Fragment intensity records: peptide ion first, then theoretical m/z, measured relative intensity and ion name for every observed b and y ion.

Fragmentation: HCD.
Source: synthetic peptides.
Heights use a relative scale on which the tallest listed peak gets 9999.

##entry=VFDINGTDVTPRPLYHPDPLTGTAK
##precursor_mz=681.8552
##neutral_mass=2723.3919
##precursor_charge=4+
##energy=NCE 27
#质荷比|相对强度|归属
147.113|762|y(1)
247.144|3840|b(2)
344.205|491|y(7) 2+
362.171|5507|b(3)
450.245|1484|y(9) 2+
475.255|651|b(4)
600.306|709|y(11) 2+
621.676|704|y(17) 3+
646.320|1223|b(6)
687.404|2539|y(7)
693.701|660|y(19) 3+
712.708|4226|y(20) 3+
750.722|9999|y(21) 3+
763.404|2070|b(14) 2+
788.417|3379|y(22) 3+
826.759|9740|y(23) 3+
831.952|1074|y(15) 2+
860.103|917|b(24) 3+
875.782|2328|y(24) 3+
882.476|2092|y(16) 2+
899.483|1969|y(9)
932.010|1080|y(17) 2+
989.523|992|y(18) 2+
1068.558|1241|y(20) 2+
1125.579|1084|y(21) 2+
$$$$

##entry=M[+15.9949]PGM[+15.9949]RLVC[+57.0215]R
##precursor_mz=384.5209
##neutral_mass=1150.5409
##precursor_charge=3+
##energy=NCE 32
#质荷比|相对强度|归属
168.078|138|y(2) 2+
175.119|3571|y(1)
217.613|258|y(3) 2+
245.095|364|b(2)
274.155|188|y(4) 2+
335.150|9999|y(2)
352.205|2815|y(5) 2+
425.723|4128|y(6) 2+
434.218|9120|y(3)
454.234|4443|y(7) 2+
502.760|3942|y(8) 2+
547.302|2990|y(4)
$$$$

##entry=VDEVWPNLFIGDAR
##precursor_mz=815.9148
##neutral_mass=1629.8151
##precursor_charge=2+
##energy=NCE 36
#质荷比|相对强度|归属
175.119|521|y(1)
215.103|2905|b(2)
246.156|4533|y(2)
344.145|5663|b(3)
361.183|168|y(3)
418.204|531|y(4)
443.214|674|b(4)
501.772|236|y(9) 2+
531.289|608|y(5)
594.812|75|y(10) 2+
629.293|458|b(5)
678.357|1058|y(6)
791.441|623|y(7)
905.484|774|y(8)
1002.537|9999|y(9)
1188.616|2284|y(10)
1287.684|281|y(11)
1416.727|30|y(12)
$$$$

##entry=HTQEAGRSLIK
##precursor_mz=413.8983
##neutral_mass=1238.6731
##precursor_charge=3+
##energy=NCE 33
#质荷比|相对强度|归属
147.113|9999|y(1)
239.114|4802|b(2)
260.197|2043|y(2)
367.172|686|b(3)
372.740|745|y(7) 2+
390.691|1476|b(7) 2+
434.207|5297|b(8) 2+
490.749|7123|b(9) 2+
496.215|1859|b(4)
547.291|1943|b(10) 2+
551.814|1943|y(10) 2+
673.436|987|y(6)
744.473|2261|y(7)
867.407|550|b(8)
873.515|3066|y(8)
980.491|1196|b(9)
$$$$

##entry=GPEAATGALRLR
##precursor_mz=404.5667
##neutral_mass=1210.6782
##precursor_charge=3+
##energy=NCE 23
#质荷比|相对强度|归属
155.081|2274|b(2)
175.119|908|y(1)
284.124|1005|b(3)
343.227|545|y(6) 2+
393.751|1561|y(7) 2+
429.269|4318|y(8) 2+
464.788|7612|y(9) 2+
529.309|9999|y(10) 2+
$$$$

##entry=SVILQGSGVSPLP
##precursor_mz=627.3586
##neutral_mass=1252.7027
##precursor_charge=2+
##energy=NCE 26
#质荷比|相对强度|归属
116.071|9999|y(1)
187.108|1311|b(2)
229.155|655|y(2)
300.192|2272|b(3)
326.207|2323|y(3)
413.239|1260|y(4)
413.276|1130|b(4)
541.334|629|b(5)
685.388|616|b(7)
713.383|520|y(8)
742.409|955|b(8)
841.478|1180|b(9)
928.510|2457|b(10)
954.525|583|y(10)
1138.647|2444|b(12)
$$$$

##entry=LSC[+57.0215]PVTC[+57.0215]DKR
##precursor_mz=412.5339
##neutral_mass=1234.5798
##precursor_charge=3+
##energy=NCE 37
#质荷比|相对强度|归属
175.119|7802|y(1)
201.123|1096|b(2)
289.639|202|y(4) 2+
303.214|9052|y(2)
340.163|826|y(5) 2+
389.697|473|y(6) 2+
418.241|1028|y(3)
438.224|1638|y(7) 2+
518.239|230|y(8) 2+
578.271|2573|y(4)
679.319|9999|y(5)
778.388|4570|y(6)
875.440|6225|y(7)
$$$$

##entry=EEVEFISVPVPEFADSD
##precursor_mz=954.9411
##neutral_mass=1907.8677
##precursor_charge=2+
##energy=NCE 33
#质荷比|相对强度|归属
221.077|1449|y(2)
358.161|2297|b(3)
487.203|1625|b(4)
554.209|1324|y(5)
634.272|1908|b(5)
780.305|9999|y(7)
976.426|2614|y(9)
$$$$

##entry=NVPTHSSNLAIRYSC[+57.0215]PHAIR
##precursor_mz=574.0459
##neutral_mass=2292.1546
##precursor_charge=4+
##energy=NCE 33
#质荷比|相对强度|归属
175.119|1450|y(1)
214.119|2040|b(2)
288.203|124|y(2)
297.180|682|y(5) 2+
359.240|1662|y(3)
496.299|525|y(4)
524.281|268|y(13) 3+
553.291|748|y(14) 3+
580.293|384|y(9) 2+
582.302|2031|y(15) 3+
593.352|1290|y(5)
627.988|9574|y(16) 3+
636.835|881|y(10) 2+
661.671|2773|y(17) 3+
672.354|2157|y(11) 2+
694.022|4575|y(18) 3+
728.896|1171|y(12) 2+
753.382|189|y(6)
785.917|1418|y(13) 2+
829.433|3579|y(14) 2+
840.414|184|y(7)
872.949|9999|y(15) 2+
941.479|3344|y(16) 2+
992.003|1048|y(17) 2+
1003.478|235|y(8)
1003.487|235|b(18) 2+
$$$$

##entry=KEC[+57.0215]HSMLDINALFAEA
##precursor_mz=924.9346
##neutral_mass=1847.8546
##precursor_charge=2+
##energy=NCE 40
#质荷比|相对强度|归属
258.145|499|b(2)
290.135|484|y(3)
418.175|503|b(3)
501.213|9999|b(8) 2+
555.234|2065|b(4)
557.755|2981|b(9) 2+
614.776|3476|b(10) 2+
642.266|1476|b(5)
650.295|3640|b(11) 2+
773.307|1420|b(6)
886.391|1665|b(7)
1001.418|4077|b(8)
1114.502|1343|b(9)
1228.545|400|b(10)
1299.582|499|b(11)
$$$$

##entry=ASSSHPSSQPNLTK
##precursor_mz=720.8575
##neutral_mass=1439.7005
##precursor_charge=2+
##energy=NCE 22
#质荷比|相对强度|归属
147.113|632|y(1)
248.160|1621|y(2)
470.199|8324|b(5)
554.791|1423|y(10) 2+
572.340|1791|y(5)
598.307|1066|y(11) 2+
641.823|904|y(12) 2+
647.805|934|b(13) 2+
787.431|630|y(7)
869.375|810|b(9)
971.516|9999|y(9)
1193.555|920|b(12)
1294.602|948|b(13)
$$$$

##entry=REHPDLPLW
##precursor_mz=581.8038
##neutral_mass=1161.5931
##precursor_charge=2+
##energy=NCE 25
#质荷比|相对强度|归属
205.097|1487|y(1)
286.151|222|b(2)
318.148|170|b(5) 2+
318.181|346|y(2)
374.690|2209|b(6) 2+
415.234|4257|y(3)
423.210|9999|b(3)
423.217|9999|b(7) 2+
479.759|6298|b(8) 2+
520.263|67|b(4)
528.318|511|y(4)
635.290|1361|b(5)
643.345|13|y(5)
740.398|967|y(6)
748.374|5829|b(6)
845.426|99|b(7)
877.457|96|y(7)
958.510|2086|b(8)
$$$$

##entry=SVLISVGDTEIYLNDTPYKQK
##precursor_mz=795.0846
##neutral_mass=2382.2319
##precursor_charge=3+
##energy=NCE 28
#质荷比|相对强度|归属
147.113|816|y(1)
187.108|5927|b(2)
275.171|892|y(2)
300.192|6249|b(3)
403.266|521|y(3)
413.276|685|b(4)
663.382|2484|y(5)
691.869|754|y(11) 2+
756.391|516|y(12) 2+
764.430|1597|y(6)
806.914|875|y(13) 2+
864.428|542|y(14) 2+
879.457|724|y(7)
892.939|4980|y(15) 2+
942.473|2885|y(16) 2+
985.989|9999|y(17) 2+
993.500|1918|y(8)
1001.515|502|b(10)
1042.531|3481|y(18) 2+
1099.073|3054|y(19) 2+
1106.584|2176|y(9)
1114.599|478|b(11)
1269.647|3645|y(10)
1382.731|1495|y(11)
$$$$